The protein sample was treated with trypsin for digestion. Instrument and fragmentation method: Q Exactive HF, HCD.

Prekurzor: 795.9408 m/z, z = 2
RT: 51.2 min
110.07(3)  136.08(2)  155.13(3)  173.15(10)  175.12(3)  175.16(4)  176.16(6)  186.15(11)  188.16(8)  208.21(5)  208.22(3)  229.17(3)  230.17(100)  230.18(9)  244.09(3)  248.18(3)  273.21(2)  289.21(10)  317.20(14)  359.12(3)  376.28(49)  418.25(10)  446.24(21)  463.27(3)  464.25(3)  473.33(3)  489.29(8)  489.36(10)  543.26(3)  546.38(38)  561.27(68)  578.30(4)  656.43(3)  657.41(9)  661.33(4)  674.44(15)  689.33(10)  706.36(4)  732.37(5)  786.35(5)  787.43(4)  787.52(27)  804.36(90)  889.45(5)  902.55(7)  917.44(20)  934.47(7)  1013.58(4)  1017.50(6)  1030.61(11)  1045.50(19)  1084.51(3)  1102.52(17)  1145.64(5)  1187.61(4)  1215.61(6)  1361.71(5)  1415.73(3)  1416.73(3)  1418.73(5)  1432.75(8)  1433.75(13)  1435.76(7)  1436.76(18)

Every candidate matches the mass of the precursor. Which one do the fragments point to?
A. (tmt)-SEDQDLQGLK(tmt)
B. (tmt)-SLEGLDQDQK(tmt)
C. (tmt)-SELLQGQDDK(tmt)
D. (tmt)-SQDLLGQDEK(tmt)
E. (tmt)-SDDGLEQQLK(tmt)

The answer is (tmt)-SEDQDLQGLK(tmt), option A. Looking at matched b and y ions, we get 17 for A, 3 for B, 5 for C, 3 for D and 5 for E.

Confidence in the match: confident
What each peak is: tag ion = 230.17, int(DQ) = 244.09, a1 = 289.21, b1 = 317.20, int(DQD) = 359.12, y1 = 376.28, a2 = 418.25, b2 = 446.24, y2 = 489.36, b3-H2O = 543.26, y3 = 546.38, b3 = 561.27, y4-H2O = 656.43, y4-NH3 = 657.41, a4 = 661.33, y4 = 674.44, b4 = 689.33, b5-H2O = 786.35, prec-NH3++ = 787.43, y5 = 787.52, b5 = 804.36, a6 = 889.45, y6 = 902.55, b6 = 917.44, y7-NH3 = 1013.58, a7 = 1017.50, y7 = 1030.61, b7 = 1045.50, b8-H2O = 1084.51, b8 = 1102.52, y8 = 1145.64, a9 = 1187.61, b9 = 1215.61